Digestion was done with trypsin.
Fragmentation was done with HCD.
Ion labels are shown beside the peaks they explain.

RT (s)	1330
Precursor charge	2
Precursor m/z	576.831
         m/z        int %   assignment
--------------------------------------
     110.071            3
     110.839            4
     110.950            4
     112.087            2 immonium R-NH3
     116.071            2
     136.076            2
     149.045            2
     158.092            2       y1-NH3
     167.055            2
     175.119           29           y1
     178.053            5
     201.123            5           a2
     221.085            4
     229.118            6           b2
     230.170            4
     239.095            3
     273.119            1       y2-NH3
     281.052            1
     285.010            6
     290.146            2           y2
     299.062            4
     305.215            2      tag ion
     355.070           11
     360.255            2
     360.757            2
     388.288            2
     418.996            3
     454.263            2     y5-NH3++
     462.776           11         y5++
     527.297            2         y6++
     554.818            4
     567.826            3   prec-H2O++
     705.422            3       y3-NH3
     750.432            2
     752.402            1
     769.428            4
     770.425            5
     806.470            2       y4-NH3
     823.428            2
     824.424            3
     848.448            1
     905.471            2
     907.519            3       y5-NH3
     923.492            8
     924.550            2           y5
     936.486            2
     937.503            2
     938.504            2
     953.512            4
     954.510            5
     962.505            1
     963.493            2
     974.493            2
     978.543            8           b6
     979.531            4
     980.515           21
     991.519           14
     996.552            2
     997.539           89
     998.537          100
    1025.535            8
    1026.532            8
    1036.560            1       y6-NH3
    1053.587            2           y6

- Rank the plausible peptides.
  VETTK(+304.21)DR [0.85]

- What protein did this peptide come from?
  Interferon-gamma-inducible GTPase 10 (Gm12250, Q0GUM3, Mus musculus), residues 104 to 110 (other genes whose proteins hold it: 1).

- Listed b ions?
  b2 and b6.

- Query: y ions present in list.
  y1, y2, y5 and y6.